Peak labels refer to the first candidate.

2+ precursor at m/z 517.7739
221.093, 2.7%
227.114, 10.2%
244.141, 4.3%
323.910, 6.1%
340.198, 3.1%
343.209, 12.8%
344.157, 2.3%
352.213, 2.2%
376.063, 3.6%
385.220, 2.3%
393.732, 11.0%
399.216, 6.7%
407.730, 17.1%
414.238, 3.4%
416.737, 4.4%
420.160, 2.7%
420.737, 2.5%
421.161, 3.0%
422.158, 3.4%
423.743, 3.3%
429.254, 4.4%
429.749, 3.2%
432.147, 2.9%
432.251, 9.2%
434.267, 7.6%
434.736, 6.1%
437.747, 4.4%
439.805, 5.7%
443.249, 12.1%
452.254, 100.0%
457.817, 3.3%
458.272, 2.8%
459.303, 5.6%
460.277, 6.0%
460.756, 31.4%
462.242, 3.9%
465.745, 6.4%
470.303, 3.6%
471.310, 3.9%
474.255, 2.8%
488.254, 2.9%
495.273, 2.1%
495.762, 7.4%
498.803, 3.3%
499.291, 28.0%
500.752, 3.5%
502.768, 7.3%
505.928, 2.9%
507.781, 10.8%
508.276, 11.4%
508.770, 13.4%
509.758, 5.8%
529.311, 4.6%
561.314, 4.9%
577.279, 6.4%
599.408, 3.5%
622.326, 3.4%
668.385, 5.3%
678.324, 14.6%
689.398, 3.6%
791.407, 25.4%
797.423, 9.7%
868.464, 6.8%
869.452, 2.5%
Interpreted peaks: y2 221.09; y5 577.28; y6 678.32; y7 791.41; y8^2+ 474.26; b2 244.14; b4 458.27; b5 529.31; b6^2+ 343.21; b7^2+ 407.73; b8^2+ 443.25; y8-NH3^2+ 465.75; b2-NH3 227.11; b3-NH3 340.20; b6-NH3 668.39; b7-NH3 797.42; b7-NH3^2+ 399.22; b8-NH3 868.46; b8-NH3^2+ 434.74; precursor-H2O^2+ 508.77
Possible peptides:
1. SRLTAREAM [99%]
Formula: C41H75N15O14S; Monoisotopic mass: 1033.5339 Da; Precursor mass error: -0.6 ppm; Neutral mass: 1033.533 Da

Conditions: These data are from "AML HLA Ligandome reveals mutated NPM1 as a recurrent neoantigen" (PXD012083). Species of origin: Homo sapiens. Experimental condition: material: peripheral blood mononuclear cells; clinical group: acute myeloid leukemia; extract: HLA-bound peptides (immunoprecipitation). Enzyme: none (no digestion step). The fragments were produced by CID.